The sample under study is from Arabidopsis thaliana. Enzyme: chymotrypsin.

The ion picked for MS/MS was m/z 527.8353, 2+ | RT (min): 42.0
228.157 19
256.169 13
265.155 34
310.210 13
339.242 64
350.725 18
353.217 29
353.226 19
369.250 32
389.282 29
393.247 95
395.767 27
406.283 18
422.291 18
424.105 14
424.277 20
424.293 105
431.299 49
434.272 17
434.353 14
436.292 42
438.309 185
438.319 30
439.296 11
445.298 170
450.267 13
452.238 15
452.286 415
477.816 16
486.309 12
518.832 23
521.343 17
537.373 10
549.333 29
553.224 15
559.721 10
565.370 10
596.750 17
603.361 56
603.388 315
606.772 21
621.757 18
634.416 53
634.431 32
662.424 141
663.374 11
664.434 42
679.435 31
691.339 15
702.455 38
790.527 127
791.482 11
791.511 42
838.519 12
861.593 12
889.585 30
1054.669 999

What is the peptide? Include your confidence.
  [Gln->pyro-Glu]-QLKVPIKVF, probability 99%

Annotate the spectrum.
* 265.155 = y(2)
* 393.247 = y(3)
* 603.388 = y(5)
* 702.455 = y(6)
* 353.217 = b(3)
* 452.286 = b(4)
* 549.333 = b(5)
* 662.424 = b(6)
* 790.527 = b(7)
* 395.767 = b(7)^2+
* 889.585 = b(8)
* 445.298 = b(8)^2+
* 434.272 = b(4)-H2O
* 436.292 = b(8)-H2O^2+
* 424.293 = a(4)
* 521.343 = a(5)
* 634.431 = a(6)
* 861.593 = a(8)
* 518.832 = precursor-H2O^2+
* 1054.669 = precursor
* 310.210 = VPI internal
* 438.309 = LKVP internal